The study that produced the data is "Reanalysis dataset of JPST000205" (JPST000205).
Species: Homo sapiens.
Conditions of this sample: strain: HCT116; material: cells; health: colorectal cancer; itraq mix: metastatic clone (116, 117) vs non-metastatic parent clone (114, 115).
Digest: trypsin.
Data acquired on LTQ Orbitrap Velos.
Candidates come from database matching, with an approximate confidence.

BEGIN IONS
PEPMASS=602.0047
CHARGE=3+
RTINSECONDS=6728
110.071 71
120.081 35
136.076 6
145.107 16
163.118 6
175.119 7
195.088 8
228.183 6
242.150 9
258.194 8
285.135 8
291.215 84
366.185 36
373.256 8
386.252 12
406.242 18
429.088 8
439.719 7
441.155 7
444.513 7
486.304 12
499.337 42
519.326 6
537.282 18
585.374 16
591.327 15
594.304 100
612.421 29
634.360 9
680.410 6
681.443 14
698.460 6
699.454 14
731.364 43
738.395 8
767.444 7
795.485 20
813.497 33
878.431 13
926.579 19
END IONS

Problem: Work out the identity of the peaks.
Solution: y1 = 291.22, y2 = 406.24, y3 = 537.28, y4 = 594.30, y5 = 731.36, y5++ = 366.19, y6 = 878.43, y6++ = 439.72, b1 = 258.19, b2 = 386.25, b3 = 499.34, b4 = 612.42, b5 = 699.45, b6 = 813.50, b7 = 926.58, b5-H2O = 681.44, b6-H2O = 795.49, internal HG = 195.09, internal QL = 242.15, internal FH = 285.14, internal HGMD = 441.16, H immonium = 110.07, F immonium = 120.08

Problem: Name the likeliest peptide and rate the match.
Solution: (itraq4)-LQLLSNLFHGMDK(itraq4), confident, 99%
Another precursor seems to contribute: (itraq4)-AFLDFYHSFLEK(itraq4) [z=3] - b4 = 591.33, y4 = 680.41, b5 = 738.40, y5 = 767.44